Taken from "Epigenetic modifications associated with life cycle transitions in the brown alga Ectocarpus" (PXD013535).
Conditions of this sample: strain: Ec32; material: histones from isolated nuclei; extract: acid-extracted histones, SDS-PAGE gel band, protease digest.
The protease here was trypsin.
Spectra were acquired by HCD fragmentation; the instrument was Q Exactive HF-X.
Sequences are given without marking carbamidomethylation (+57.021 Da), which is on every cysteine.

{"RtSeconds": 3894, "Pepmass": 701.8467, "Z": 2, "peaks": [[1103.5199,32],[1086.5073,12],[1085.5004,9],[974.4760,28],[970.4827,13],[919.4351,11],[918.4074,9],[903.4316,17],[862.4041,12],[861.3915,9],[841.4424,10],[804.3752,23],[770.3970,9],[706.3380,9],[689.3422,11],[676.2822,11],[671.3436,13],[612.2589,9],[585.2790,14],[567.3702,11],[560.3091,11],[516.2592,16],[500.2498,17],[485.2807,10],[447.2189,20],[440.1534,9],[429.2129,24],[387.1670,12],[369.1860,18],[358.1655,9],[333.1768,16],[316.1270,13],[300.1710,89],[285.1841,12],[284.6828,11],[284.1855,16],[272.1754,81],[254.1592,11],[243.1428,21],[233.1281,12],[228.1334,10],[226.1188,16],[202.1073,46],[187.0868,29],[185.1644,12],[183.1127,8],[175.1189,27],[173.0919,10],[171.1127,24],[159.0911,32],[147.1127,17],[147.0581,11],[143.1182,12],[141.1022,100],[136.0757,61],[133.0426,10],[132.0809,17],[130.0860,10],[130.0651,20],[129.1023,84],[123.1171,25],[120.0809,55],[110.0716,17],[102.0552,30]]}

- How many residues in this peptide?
  Residues: 12.

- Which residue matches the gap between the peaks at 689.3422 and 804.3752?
  The match is aspartate (D): gap 115.0330, residue mass 115.0269.

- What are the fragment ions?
  333.1768: y3 | 447.2189: y4 | 560.3091: y5 | 689.3422: y6 | 804.3752: y7 | 903.4316: y8 | 974.4760: y9 | 1103.5199: y10 | 300.1710: b2 | 429.2129: b3 | 500.2498: b4 | 671.3436: y6-H2O | 1085.5004: y10-H2O | 272.1754: a2 | 387.1670: int WEA | 102.0552: imm E | 159.0911: imm W | 1086.5073: y10-H2O isotope

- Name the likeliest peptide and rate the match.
  LWEAVDELNKAD 99%

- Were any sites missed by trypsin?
  1 missed: after K10.

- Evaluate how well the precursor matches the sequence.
  We calculate m/z 701.8461, so the error is +0.9 ppm.

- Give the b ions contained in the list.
  b2, b3 and b4.

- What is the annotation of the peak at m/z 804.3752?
  Ion: y7. m/z: 804.3752. Corresponds to the last 7 residues (DELNKAD), charge 1+.